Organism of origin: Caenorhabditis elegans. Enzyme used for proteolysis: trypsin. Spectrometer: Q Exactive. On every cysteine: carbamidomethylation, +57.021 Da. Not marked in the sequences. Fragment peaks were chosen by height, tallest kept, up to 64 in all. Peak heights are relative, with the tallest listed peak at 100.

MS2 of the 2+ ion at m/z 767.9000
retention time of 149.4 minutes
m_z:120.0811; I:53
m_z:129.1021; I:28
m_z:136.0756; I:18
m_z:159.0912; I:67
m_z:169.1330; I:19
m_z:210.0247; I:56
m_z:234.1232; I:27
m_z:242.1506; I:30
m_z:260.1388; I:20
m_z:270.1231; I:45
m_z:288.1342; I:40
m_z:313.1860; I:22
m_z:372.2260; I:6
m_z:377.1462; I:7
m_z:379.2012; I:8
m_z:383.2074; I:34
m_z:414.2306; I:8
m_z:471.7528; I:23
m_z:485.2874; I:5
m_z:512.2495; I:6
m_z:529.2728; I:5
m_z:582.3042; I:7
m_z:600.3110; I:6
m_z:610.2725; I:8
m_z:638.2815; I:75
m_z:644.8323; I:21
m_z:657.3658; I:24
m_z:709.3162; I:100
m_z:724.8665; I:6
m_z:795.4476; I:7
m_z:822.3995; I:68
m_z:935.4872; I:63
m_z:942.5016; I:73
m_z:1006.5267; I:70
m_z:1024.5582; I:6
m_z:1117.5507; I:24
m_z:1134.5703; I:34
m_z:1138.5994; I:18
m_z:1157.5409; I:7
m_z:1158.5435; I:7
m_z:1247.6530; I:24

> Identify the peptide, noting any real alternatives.
1) WTLQALLAGSDTMK (very strong, 99%)

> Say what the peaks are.
y3 379.2012
y6 638.2815
y7 709.3162
y8 822.3995
y9 935.4872
y10 1006.5267
y11 1134.5703
y12 1247.6530
b2 288.1342
b4 529.2728
b5 600.3110
y1-H2O 129.1021
y11-NH3 1117.5507
b2-H2O 270.1231
b3-H2O 383.2074
b4-NH3 512.2495
b5-H2O 582.3042
b10-NH3 1024.5582
b11-H2O 1138.5994
a2 260.1388
internal LQ 242.1506
internal LQA 313.1860
internal TLQA 414.2306
imm. W 159.0912

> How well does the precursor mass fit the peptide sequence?
Calculation gives m/z 767.9003, hence an error of -0.4 ppm.

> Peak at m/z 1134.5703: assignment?
The signal at m/z 1134.5703 is annotated y11: the last 11 residues (QALLAGSDTMK), charge 1+.

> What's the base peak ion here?
At m/z 709.3162: y7, corresponding to the last 7 residues (AGSDTMK), charge 1+.

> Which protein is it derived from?
Eukaryotic translation initiation factor 3 subunit D (eif-3.D, P30642), residues 462 to 475.